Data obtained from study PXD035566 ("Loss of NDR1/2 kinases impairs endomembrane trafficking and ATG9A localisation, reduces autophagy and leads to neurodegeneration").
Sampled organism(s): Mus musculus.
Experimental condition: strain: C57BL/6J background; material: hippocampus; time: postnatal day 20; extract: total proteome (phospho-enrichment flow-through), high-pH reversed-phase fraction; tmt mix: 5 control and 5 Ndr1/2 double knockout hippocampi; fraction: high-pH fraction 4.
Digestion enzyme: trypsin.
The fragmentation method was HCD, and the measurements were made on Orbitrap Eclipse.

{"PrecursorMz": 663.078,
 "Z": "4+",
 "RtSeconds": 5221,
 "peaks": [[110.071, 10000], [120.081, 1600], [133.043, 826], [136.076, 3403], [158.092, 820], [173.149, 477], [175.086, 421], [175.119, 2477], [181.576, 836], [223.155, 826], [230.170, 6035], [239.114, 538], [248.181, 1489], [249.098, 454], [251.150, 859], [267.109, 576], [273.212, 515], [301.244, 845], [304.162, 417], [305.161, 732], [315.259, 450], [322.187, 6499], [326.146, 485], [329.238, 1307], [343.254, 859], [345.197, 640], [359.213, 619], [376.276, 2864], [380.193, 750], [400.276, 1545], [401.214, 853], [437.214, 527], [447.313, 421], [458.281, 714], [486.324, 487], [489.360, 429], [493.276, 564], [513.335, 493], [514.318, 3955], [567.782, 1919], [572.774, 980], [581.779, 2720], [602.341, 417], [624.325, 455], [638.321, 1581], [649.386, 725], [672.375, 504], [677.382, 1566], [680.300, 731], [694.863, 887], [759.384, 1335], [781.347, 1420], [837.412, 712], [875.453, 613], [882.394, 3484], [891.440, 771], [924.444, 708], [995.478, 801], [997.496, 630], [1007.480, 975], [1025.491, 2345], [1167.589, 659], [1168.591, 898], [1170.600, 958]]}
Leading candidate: (tmt)-VANYC(cam)STHLLEHITTNEDFR
Estimated confidence: 99%
Modifications: a TMT 6/10/11-plex tag on the N-terminus and carbamidomethylation on C5; Cleavages seen: 18 of 19; From protein: Protein phosphatase 1B (Ppm1b, P36993); Position in protein: 67-86; Stretches of unproven order: N16-E17
What each peak is:
175.119,y1+
322.187,y2+
437.214,y3+
680.300,y5+
781.347,y6+
882.394,y7+
995.478,y8+
329.238,b1+
400.276,b2+
514.318,b3+
677.382,b4+
837.412,b5+
924.444,b6+
1025.491,b7+
581.779,b8++
638.321,b9++
694.863,b10++
759.384,b11++
158.092,y1-NH3+
305.161,y2-NH3+
1007.480,b7-H2O+
572.774,b8-H2O++
875.453,b13-H2O++
301.244,a1+
486.324,a3+
649.386,a4+
997.496,a7+
223.155,HL-CO internal
239.114,TH internal
249.098,EH-H2O internal
251.150,HL internal
267.109,EH internal
326.146,STH internal
380.193,LEH internal
493.276,HLLE internal
110.071,imm H
120.081,imm F
133.043,imm C(cam)
136.076,imm Y
230.170,cleaved tag